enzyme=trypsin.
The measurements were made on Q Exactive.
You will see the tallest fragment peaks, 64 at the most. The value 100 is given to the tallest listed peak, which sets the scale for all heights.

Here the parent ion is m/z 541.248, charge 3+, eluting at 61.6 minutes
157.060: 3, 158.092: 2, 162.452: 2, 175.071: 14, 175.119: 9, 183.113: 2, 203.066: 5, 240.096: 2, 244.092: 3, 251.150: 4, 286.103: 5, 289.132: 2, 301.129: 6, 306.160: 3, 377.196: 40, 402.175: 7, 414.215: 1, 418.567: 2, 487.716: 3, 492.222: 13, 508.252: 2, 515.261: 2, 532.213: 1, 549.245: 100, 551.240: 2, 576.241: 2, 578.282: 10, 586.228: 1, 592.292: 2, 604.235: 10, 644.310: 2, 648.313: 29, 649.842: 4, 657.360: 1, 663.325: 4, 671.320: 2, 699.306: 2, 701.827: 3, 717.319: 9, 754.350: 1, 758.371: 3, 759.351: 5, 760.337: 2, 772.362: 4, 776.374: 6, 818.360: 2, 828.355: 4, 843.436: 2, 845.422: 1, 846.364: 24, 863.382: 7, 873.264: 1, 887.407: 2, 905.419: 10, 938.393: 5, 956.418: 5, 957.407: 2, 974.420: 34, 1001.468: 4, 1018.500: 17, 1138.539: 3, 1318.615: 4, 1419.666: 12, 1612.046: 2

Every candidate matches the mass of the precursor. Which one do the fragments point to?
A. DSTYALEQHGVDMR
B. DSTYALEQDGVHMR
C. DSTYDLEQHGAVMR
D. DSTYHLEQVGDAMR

Option D, DSTYHLEQVGDAMR. b and y ions matched in the spectrum: 6 for A, 6 for B, 6 for C and 18 for D.

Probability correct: 99%
Peak labels: 175.12 y1; 306.16 y2; 377.20 y3; 492.22 y4; 549.25 y5; 648.31 y6; 776.37 y7; 905.42 y8; 1018.50 y9; 578.28 y10^2; 1318.62 y11; 1419.67 y12; 203.07 b2; 604.24 b5; 717.32 b6; 846.36 b7; 974.42 b8; 487.72 b8^2; 158.09 y1-17; 289.13 y2-17; 532.21 y5-17; 759.35 y7-17; 887.41 y8-18; 1001.47 y9-17; 1138.54 y10-17; 701.83 y12-17^2; 286.10 b3-18; 586.23 b5-18; 699.31 b6-18; 828.36 b7-18; 956.42 b8-18; 175.07 a2; 576.24 a5; 244.09 GDA internal; 251.15 HL internal; 301.13 YH internal; 402.18 TYH internal; 414.22 YHL internal; 508.25 HLEQ internal; 515.26 TYHL internal